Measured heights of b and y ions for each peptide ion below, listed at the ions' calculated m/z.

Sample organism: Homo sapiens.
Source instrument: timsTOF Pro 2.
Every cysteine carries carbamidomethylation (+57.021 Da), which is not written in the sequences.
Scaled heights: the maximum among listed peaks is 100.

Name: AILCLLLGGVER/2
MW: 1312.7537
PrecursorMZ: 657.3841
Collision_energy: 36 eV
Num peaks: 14
298.213 8 b3
304.162 20 y2
458.243 18 b4
460.251 30 y4
517.273 91 y5
571.327 16 b5
630.357 14 y6
684.411 19 b6
743.441 100 y7
854.517 10 b8
856.525 59 y8
911.538 9 b9
1016.556 47 y9
1129.640 38 y10

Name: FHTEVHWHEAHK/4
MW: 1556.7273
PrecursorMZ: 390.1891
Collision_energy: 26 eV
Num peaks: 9
284.172 89 y2
355.209 41 y3
472.728 100 y7^2
484.251 53 y4
614.293 72 b5
621.310 95 y5
807.390 66 y6
937.432 9 b7
944.449 65 y7

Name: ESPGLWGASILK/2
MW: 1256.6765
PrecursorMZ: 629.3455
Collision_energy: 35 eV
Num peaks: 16
217.082 4 b2
260.197 55 y2
371.156 41 b4
373.281 69 y3
460.313 29 y4
484.240 22 b5
531.350 25 y5
588.372 100 y6
670.320 21 b6
774.451 49 y7
887.535 28 y8
944.556 71 y9
998.494 24 b10
1041.609 48 y10
1111.578 4 b11
1128.641 35 y11

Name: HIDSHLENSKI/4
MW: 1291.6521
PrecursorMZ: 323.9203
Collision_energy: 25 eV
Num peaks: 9
251.150 82 b2
295.638 100 b5^2
347.229 98 y3
366.177 18 b3
453.209 68 b4
578.304 71 y10^2
581.286 68 b10^2
590.268 81 b5
703.352 26 b6

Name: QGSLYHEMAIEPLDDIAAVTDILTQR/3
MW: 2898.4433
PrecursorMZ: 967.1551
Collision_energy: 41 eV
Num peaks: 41
303.178 33 y2
386.203 16 b4
404.225 38 y3
473.272 3 y8^2
508.790 28 y9^2
509.227 60 b9^2
517.309 42 y4
544.309 41 y10^2
549.267 17 b5
565.769 34 b10^2
630.290 22 b11^2
630.393 24 y5
678.816 57 b12^2
686.326 26 b6
735.358 29 b13^2
745.420 19 y6
792.872 33 b14^2
815.368 22 b7
820.946 62 y15^2
846.468 100 y7
850.385 55 b15^2
885.468 19 y16^2
906.927 39 b16^2
942.446 69 b17^2
945.536 90 y8
946.409 40 b8
977.964 52 b18^2
1016.573 30 y9
1017.446 25 b9
1027.499 44 b19^2
1078.022 24 b20^2
1087.611 79 y10
1130.530 22 b10
1135.536 40 b21^2
1192.078 26 b22^2
1200.695 23 y11
1248.620 22 b23^2
1259.573 39 b11
1315.722 22 y12
1640.885 25 y15
1699.763 28 b15

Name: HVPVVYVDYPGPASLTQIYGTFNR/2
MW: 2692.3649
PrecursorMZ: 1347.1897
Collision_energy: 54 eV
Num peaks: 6
532.324 62 b5
594.299 57 y5
794.456 100 b7
909.483 76 b8
1072.546 34 b9
1226.620 76 b11

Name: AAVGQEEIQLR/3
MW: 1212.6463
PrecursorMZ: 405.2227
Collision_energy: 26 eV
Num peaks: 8
288.203 41 y2
394.219 53 y6^2
416.262 100 y3
458.248 59 y7^2
529.346 83 y4
536.293 5 y9^2
685.315 47 b7
798.399 46 b8

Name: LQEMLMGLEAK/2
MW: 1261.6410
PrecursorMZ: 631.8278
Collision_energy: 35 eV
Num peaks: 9
242.150 97 b2
371.193 98 b3
517.298 81 y5
615.317 84 b5
648.339 58 y6
761.423 100 y7
892.463 8 y8
1021.506 54 y9
1045.506 75 b9